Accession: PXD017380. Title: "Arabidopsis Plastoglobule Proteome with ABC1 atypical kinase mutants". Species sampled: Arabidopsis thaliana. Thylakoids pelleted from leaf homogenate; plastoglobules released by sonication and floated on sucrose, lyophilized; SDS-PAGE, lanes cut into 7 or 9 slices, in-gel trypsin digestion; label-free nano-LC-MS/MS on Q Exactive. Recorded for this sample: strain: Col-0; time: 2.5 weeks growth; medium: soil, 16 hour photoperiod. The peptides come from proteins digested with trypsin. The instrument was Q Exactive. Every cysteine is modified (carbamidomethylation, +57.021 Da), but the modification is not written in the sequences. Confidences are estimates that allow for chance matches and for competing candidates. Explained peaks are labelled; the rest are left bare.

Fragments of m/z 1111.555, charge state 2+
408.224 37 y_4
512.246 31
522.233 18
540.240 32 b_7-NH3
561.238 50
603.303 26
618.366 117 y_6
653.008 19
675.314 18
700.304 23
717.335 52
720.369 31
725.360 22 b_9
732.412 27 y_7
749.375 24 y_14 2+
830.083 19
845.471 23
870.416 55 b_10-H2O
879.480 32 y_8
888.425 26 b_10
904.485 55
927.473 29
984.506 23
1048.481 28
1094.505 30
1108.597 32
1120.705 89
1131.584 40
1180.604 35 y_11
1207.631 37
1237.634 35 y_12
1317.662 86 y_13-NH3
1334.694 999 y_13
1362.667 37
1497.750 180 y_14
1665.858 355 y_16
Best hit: GLAGSGNPAYPGGPFFNPLGFGK (probable, 90%)
Modifications: none
Molecular formula: C105H148N26O28
Matched intensity: 74%
Protein match: Photosystem I chlorophyll a/b-binding protein 3-1, chloroplastic (LHCA3, Q9SY97)
Location: 191-213
Species: Arabidopsis thaliana
Order taken from the database: G1-N7, P8-A9, G13-F15, P18-L19, G20-K23